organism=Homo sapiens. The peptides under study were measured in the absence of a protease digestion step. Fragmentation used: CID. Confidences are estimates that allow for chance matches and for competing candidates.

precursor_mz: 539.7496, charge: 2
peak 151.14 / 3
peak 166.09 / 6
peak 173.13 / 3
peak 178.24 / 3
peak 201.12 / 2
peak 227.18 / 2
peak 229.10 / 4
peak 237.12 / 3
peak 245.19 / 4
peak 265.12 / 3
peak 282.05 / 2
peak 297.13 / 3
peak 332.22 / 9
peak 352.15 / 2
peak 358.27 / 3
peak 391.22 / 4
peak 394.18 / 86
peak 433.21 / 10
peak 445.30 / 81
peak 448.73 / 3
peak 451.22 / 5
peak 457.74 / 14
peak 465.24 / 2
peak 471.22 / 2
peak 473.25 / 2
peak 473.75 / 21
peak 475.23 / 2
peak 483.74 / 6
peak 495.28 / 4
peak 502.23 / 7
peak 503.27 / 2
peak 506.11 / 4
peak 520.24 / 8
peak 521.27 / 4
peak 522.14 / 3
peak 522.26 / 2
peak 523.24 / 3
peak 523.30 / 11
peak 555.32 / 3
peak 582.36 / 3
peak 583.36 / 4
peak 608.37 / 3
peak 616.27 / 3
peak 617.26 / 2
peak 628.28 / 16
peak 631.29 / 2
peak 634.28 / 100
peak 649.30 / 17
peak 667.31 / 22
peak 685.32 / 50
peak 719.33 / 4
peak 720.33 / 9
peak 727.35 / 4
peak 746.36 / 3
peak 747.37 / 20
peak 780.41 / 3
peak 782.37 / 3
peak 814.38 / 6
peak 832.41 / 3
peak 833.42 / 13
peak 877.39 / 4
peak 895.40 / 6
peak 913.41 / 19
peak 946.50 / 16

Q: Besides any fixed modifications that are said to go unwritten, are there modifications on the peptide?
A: Negative.

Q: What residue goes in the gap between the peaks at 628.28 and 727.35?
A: Taking the difference yields 99.07, in agreement with valine (V), residue mass 99.07.

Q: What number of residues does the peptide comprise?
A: 9 amino acid residues.

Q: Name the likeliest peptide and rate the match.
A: TYSVSFPMF
Chance of being right: 0.99
Next best: none close

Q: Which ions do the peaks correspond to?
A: y1 at 166.09, y2 at 297.13, y3 at 394.18, y5 at 628.28, y6 at 727.35, y7 at 814.38, b2 at 265.12, b3 at 352.15, b4 at 451.22, b6 at 685.32, b7 at 782.37, b8 at 913.41, y4-H2O at 523.24, b4-H2O at 433.21, b5-H2O at 520.24, b6-H2O at 667.31, b8-H2O at 895.40, a2 at 237.12
Likely interfering peptide: GIQDGYLSLL (2+, m/z 539.79): y2 at 245.19, y3 at 332.22, y4 at 445.30, b5 at 471.22, y5 at 608.37, b6 at 634.28, b7 at 747.37, y7 at 780.41